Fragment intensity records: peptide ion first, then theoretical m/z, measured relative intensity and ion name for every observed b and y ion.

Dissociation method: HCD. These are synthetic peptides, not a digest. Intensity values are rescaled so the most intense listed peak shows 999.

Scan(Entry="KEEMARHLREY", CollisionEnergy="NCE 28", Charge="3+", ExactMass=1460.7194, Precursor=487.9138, peaks={373.187: (10, "b_6 2+"), 472.757: (10, "y_7 2+"), 538.277: (70, "y_8 2+"), 602.798: (360, "y_9 2+"), 667.320: (999, "y_10 2+"), 717.368: (20, "y_5")})

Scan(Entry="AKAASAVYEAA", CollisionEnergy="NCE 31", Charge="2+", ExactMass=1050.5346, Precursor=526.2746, peaks={161.092: (859, "y_2"), 200.139: (80, "b_2"), 271.176: (60, "b_3"), 290.135: (80, "y_3"), 300.179: (20, "b_7 2+"), 342.214: (100, "b_4"), 381.711: (100, "b_8 2+"), 429.246: (70, "b_5"), 446.232: (140, "b_9 2+"), 453.198: (80, "y_4"), 481.751: (30, "b_10 2+"), 500.283: (190, "b_6"), 599.351: (999, "b_7"), 762.414: (569, "b_8"), 891.457: (909, "b_9"), 962.494: (100, "b_10")})

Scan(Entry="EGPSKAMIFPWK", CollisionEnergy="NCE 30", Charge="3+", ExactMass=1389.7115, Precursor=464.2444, peaks={147.113: (80, "y_1"), 215.626: (80, "y_3 2+"), 289.160: (100, "y_4 2+"), 333.192: (240, "y_2"), 430.245: (999, "y_3"), 481.244: (130, "b_9 2+"), 510.789: (40, "y_8 2+"), 554.305: (40, "y_9 2+"), 570.288: (10, "b_6"), 577.313: (519, "y_4"), 602.831: (50, "y_10 2+"), 631.342: (40, "y_11 2+"), 690.397: (140, "y_5"), 701.329: (30, "b_7"), 814.413: (30, "b_8"), 821.438: (50, "y_6"), 892.475: (80, "y_7"), 1107.602: (10, "y_9")})

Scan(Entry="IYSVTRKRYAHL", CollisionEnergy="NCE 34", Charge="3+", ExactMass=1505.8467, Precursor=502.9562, peaks={132.102: (50, "y_1"), 269.161: (20, "y_2"), 277.155: (20, "b_2"), 522.807: (20, "y_8 2+"), 572.341: (30, "y_9 2+"), 615.857: (769, "y_10 2+"), 619.854: (10, "b_10 2+"), 688.383: (140, "b_11 2+"), 697.389: (999, "y_11 2+"), 787.457: (10, "y_6")})

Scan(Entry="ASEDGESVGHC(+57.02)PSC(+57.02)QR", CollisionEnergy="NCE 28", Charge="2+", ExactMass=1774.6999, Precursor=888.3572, peaks={175.119: (125, "y_1"), 594.256: (187, "y_10 2+"), 647.293: (999, "y_5"), 687.288: (624, "y_12 2+"), 744.801: (250, "y_13 2+"), 807.324: (687, "y_6"), 809.323: (187, "y_14 2+"), 852.839: (62, "y_15 2+"), 944.383: (312, "y_7"), 969.391: (312, "b_10"), 1001.404: (937, "y_8"), 1100.472: (187, "y_9"), 1129.422: (312, "b_11"), 1187.504: (250, "y_10")})

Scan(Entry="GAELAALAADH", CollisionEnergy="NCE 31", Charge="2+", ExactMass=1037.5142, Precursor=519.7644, peaks={129.066: (400, "b_2"), 156.077: (999, "y_1"), 258.108: (649, "b_3"), 271.104: (270, "y_2"), 334.672: (10, "y_7 2+"), 342.141: (250, "y_3"), 371.193: (210, "b_4"), 413.178: (400, "y_4"), 442.230: (180, "b_5"), 513.267: (130, "b_6"), 526.262: (380, "y_5"), 597.299: (599, "y_6"), 626.351: (30, "b_7"), 668.336: (679, "y_7"), 781.420: (210, "y_8"), 910.463: (40, "y_9")})

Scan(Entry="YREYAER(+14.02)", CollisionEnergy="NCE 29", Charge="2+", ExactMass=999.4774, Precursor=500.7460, peaks={189.135: (999, "y_1"), 318.177: (10, "y_2"), 320.172: (120, "b_2"), 342.161: (10, "b_5 2+"), 389.214: (100, "y_3"), 419.214: (100, "y_6 2+"), 449.214: (70, "b_3"), 552.278: (220, "y_4"), 612.278: (40, "b_4"), 681.320: (529, "y_5"), 683.315: (150, "b_5"), 812.357: (939, "b_6")})

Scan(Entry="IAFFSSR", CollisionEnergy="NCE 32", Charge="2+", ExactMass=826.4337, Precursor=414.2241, peaks={175.119: (130, "y_1"), 185.128: (270, "b_2"), 262.151: (30, "y_2"), 322.164: (20, "y_5 2+"), 349.183: (270, "y_3"), 496.251: (470, "y_4"), 643.320: (999, "y_5"), 714.357: (729, "y_6")})

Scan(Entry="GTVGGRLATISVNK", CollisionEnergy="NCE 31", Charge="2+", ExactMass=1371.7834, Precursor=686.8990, peaks={147.113: (391, "y_1"), 261.156: (999, "y_2"), 360.224: (174, "y_3"), 447.256: (348, "y_4"), 507.291: (87, "b_11 2+"), 528.289: (87, "b_6"), 558.330: (43, "y_11 2+"), 560.340: (87, "y_5"), 607.864: (87, "y_12 2+"), 661.388: (87, "y_6"), 712.410: (174, "b_8"), 813.458: (217, "b_9"), 926.542: (478, "b_10"), 1013.574: (565, "b_11"), 1112.642: (825, "b_12"), 1115.653: (87, "y_11"), 1226.685: (348, "b_13")})